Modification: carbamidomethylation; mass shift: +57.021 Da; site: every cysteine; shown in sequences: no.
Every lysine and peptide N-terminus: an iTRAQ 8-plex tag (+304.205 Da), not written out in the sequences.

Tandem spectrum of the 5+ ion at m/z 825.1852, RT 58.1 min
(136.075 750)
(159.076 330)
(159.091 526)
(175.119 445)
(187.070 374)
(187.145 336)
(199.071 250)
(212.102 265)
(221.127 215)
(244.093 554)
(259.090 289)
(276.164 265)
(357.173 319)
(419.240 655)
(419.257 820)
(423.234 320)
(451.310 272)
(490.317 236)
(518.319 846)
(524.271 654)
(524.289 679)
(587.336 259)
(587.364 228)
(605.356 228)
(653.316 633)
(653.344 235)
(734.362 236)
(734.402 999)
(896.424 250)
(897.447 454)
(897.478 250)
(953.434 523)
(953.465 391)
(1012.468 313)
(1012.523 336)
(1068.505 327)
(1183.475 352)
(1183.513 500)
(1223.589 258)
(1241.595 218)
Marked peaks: 175.119 -> y1 +R, 276.164 -> y2 +T, 423.234 -> y3 +F, 524.289 -> y4 +T, 653.316 -> y5 +E, 896.424 -> y7 +GW, 953.434 -> y8 +G, 1183.513 -> y10 +DD, 419.257 -> b1 +N, 518.319 -> b2 +V, 605.356 -> b3 +S, 734.402 -> b4 +E, 897.447 -> b5 +Y, 1241.595 -> b8 +DQT, 587.336 -> b3-H2O, 1223.589 -> b8-H2O, 159.076 -> AD-CO internal, 187.070 -> AD internal, 244.093 -> DQ internal, 136.075 -> imm(Y), 159.091 -> imm(W)
Suggested sequence: NVSEYDQTIDQLAQGVADTTLDAGEDDGGWETFTR [90%]
Theoretical neutral mass: 4120.8928 Da; Intensity explained: 62%; Bond coverage: 14 of 34; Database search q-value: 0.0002; Protein match: XS domain-containing protein (Ahy_B02g058711, A0A445AFA0); Residues: 25-59; Species: Arachis hypogaea; Observed mass: 4120.890 Da; Order not fixed by the main ion series: D6-T8, I9-E25, G29-W30

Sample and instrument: The specimen is from Arachis hypogaea. Sample conditions: run type: fraction series; material: shell; extract: high-pH reversed-phase peptide fraction; itraq channels: mixed treatment conditions. The sample was digested using trypsin. The instrument used was TripleTOF 5600.